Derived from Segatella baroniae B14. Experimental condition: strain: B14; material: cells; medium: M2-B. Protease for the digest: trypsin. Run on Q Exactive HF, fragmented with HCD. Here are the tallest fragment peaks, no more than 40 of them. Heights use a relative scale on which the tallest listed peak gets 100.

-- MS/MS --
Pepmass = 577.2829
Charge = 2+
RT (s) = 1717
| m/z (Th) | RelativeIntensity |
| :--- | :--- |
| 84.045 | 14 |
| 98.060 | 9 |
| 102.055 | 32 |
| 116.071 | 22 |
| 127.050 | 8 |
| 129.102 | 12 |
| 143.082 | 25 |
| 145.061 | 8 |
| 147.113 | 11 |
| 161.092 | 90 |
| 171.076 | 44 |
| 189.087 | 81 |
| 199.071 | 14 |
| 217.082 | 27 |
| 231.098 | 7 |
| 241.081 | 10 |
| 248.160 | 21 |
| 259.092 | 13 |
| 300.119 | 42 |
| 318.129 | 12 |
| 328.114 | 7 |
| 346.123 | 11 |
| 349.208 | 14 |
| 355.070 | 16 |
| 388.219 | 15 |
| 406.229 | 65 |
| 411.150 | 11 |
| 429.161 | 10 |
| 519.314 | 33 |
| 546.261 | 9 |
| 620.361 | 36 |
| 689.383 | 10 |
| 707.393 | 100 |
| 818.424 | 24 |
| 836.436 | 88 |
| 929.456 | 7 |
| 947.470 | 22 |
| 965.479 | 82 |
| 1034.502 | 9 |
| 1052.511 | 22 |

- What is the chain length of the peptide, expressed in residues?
  Peptide length = 11 residues.

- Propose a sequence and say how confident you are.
  TSEESTLGTTK
How sure: high

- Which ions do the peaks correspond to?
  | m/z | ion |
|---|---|
| 84.045 | immonium E-H2O |
| 102.055 | immonium E |
| 129.102 | y1-H2O+ |
| 147.113 | y1+ |
| 161.092 | a2+ |
| 171.076 | b2-H2O+ |
| 189.087 | b2+ |
| 199.071 | internal-SE-H2O |
| 217.082 | internal-SE |
| 231.098 | internal-EE-CO |
| 241.081 | internal-EE-H2O |
| 248.160 | y2+ |
| 259.092 | internal-EE |
| 300.119 | b3-H2O+ |
| 318.129 | b3+ |
| 328.114 | internal-SEE-H2O |
| 346.123 | internal-SEE |
| 349.208 | y3+ |
| 388.219 | y4-H2O+ |
| 406.229 | y4+ |
| 429.161 | b4-H2O+ |
| 519.314 | y5+ |
| 620.361 | y6+ |
| 689.383 | y7-H2O+ |
| 707.393 | y7+ |
| 818.424 | y8-H2O+ |
| 836.436 | y8+ |
| 947.470 | y9-H2O+ |
| 965.479 | y9+ |
| 1034.502 | y10-H2O+ |
| 1052.511 | y10+ |

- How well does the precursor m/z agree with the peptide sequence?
  Calc. m/z 577.2828, error +0.2 ppm.

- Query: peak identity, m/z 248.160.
  The ion observed at m/z 248.160 is y2+. It represents the last 2 residues (TK), charge 1+.